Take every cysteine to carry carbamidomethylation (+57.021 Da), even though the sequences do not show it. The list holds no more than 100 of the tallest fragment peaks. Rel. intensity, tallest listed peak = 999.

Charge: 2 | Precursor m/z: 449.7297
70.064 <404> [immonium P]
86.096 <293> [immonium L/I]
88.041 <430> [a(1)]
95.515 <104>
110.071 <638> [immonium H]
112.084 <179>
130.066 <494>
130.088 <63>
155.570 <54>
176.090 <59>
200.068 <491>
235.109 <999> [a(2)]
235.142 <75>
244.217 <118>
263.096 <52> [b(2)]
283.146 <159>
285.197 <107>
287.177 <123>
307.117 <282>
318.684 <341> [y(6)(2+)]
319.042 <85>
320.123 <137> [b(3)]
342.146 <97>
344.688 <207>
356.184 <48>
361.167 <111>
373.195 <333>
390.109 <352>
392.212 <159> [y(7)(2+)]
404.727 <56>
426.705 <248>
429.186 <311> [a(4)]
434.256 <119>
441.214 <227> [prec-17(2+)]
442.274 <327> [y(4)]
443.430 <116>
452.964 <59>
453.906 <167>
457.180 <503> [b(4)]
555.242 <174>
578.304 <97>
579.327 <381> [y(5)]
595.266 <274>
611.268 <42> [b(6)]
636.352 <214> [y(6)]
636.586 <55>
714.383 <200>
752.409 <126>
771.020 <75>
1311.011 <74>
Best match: DFGHPGLR [98%]
PTMs: none
Theoretical neutral mass: 897.4457 Da
Error: -0.9 ppm
Share of listed intensity explained: 50%
Bond coverage: 5 of 7
From protein: Ciliary microtubule inner protein 2A (CIMIP2A, F6ZE89)
Precursor neutral mass: 897.445 Da

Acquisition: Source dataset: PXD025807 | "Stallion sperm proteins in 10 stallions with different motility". Taxon: Equus caballus. Protease for the digest: trypsin. How were the ions fragmented? By CID.